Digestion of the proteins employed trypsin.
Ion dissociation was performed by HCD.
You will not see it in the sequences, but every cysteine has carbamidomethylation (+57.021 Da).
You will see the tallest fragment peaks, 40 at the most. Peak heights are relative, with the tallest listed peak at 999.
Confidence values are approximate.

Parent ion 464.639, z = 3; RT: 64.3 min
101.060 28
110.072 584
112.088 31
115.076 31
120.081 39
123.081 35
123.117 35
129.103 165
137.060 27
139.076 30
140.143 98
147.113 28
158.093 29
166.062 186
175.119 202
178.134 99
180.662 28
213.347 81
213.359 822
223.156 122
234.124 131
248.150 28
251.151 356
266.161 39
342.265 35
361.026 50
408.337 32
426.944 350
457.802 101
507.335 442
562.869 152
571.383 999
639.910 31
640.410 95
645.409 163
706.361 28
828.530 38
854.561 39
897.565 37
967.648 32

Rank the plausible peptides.
LHKVLRPFLLR, 0.99

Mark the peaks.
y1 (175.119), y5 (645.409), y7^2+ (457.802), y8^2+ (507.335), y9^2+ (571.383), y10^2+ (639.910), y10^3+ (426.944), b2 (251.151), y1-NH3 (158.093), y7-NH3 (897.565), y9-NH3^2+ (562.869), a2 (223.156), int. HK (266.161), immonium H (110.072), immonium R-NH3 (112.088), immonium F (120.081)